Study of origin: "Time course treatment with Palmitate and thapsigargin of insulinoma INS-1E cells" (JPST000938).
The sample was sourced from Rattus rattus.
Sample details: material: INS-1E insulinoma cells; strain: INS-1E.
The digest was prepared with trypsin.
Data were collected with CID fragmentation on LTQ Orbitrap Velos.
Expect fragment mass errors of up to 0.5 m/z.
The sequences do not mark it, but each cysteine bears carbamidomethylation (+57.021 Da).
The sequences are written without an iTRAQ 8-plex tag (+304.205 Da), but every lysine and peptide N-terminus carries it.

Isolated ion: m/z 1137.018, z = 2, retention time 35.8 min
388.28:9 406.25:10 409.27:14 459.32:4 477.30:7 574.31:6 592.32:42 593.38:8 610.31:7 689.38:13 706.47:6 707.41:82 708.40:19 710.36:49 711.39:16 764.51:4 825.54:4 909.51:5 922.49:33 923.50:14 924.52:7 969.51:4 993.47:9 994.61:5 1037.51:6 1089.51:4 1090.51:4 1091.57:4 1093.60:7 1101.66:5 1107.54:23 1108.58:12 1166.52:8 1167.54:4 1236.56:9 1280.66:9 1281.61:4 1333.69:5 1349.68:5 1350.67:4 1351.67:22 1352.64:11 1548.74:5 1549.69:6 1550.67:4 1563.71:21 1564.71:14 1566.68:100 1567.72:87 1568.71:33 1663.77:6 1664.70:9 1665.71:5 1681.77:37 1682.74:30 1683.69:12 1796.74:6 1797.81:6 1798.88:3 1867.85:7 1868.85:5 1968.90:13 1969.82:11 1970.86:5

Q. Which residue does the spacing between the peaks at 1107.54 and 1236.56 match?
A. The separation is 129.02, consistent with glutamate (E) at residue mass 129.04.

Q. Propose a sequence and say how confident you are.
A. TADDGCLENAPDTAEFSR, confident, 99%

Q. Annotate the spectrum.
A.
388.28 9 ?
406.25 10 b1
409.27 14 y3
459.32 4 b2-H2O
477.30 7 b2
574.31 6 b3-H2O
592.32 42 b3
593.38 8 b3 M+1
610.31 7 ?
689.38 13 b4-H2O
706.47 6 ?
707.41 82 b4
708.40 19 b4 M+1
710.36 49 y6
711.39 16 y6 M+1
764.51 4 b5
825.54 4 y7
909.51 5 ?
922.49 33 y8
923.50 14 y8 M+1
924.52 7 ?
969.51 4 ?
993.47 9 y9
994.61 5 y9 M+1
1037.51 6 b7
1089.51 4 y10-H2O
1090.51 4 ?
1091.57 4 ?
1093.60 7 ?
1101.66 5 ?
1107.54 23 y10
1108.58 12 y10 M+1
1166.52 8 b8
1167.54 4 b8 M+1
1236.56 9 y11
1280.66 9 b9
1281.61 4 b9 M+1
1333.69 5 b10-H2O
1349.68 5 y12
1350.67 4 y12 M+1
1351.67 22 b10
1352.64 11 b10 M+1
1548.74 5 y14-H2O
1549.69 6 y14-NH3
1550.67 4 y14-NH3 M+1
1563.71 21 b12
1564.71 14 b12 M+1
1566.68 100 y14
1567.72 87 y14 M+1
1568.71 33 ?
1663.77 6 y15-H2O
1664.70 9 b13 or y15-NH3
1665.71 5 ?
1681.77 37 y15
1682.74 30 y15 M+1
1683.69 12 ?
1796.74 6 y16
1797.81 6 y16 M+1
1798.88 3 ?
1867.85 7 y17
1868.85 5 y17 M+1
1968.90 13 ?
1969.82 11 ?
1970.86 5 ?

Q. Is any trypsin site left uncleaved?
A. No, none.

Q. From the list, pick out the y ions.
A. y3, y6, y7, y8, y9, y10, y11, y12, y14, y15, y16 and y17.